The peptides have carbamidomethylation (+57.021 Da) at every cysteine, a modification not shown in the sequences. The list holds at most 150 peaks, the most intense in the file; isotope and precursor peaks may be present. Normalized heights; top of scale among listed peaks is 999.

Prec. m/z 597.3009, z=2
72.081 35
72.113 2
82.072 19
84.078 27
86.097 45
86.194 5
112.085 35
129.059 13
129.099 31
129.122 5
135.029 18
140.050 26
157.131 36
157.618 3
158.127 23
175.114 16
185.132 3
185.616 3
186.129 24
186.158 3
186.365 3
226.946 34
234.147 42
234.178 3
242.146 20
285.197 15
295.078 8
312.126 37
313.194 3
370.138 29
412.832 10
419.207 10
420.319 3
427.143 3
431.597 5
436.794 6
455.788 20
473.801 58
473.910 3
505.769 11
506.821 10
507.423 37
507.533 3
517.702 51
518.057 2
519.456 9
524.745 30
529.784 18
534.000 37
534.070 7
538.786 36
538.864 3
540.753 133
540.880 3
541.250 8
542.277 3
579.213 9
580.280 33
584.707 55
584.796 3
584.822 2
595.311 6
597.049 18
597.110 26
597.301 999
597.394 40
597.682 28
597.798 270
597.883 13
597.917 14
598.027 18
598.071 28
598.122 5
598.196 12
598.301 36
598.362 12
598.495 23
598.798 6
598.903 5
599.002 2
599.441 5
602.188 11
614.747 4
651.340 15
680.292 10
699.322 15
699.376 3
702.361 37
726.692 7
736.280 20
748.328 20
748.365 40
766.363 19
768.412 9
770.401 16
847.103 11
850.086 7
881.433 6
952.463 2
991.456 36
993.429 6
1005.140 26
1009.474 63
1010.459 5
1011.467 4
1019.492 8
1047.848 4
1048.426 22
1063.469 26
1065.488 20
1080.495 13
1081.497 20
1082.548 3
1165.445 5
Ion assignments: 234.15 y2 +SK; 952.46 y8; 1009.47 y9 +G; 1080.50 y10 +A; 540.75 y10++; 185.13 b2 +IA; 242.15 b3 +G; 313.19 b4 +A; 748.37 y6-H2O; 991.46 y9-H2O; 1063.47 y10-NH3; 157.13 a2; 597.30 p++; 419.21 int(DRF); 86.10 Imm-L/I; 541.25 y10++ iso1; 597.80 p++ iso1
Likeliest peptide: IAGADDRFNSK
Estimated confidence: 80%
Alternatives: other (20%)
Measured neutral mass: 1192.587 Da

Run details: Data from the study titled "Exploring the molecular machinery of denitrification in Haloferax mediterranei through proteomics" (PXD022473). Taxon: Haloferax mediterranei ATCC 33500. Conditions of this sample: strain: R-4 (ATCC 33500); material: membrane fraction (detergent micelles); genotype: wild type; treatment: anaerobic with 50 mM nitrate (denitrifying); time: 6 days anaerobic incubation; medium: 20% salt water with 0.5% yeast extract; extract: Triton X-100 solubilised membrane proteins; method: reversed-phase peptide LC, positive ESI QTOF, Auto MS/MS. Cleavage enzyme: trypsin. Dissociation method: CID.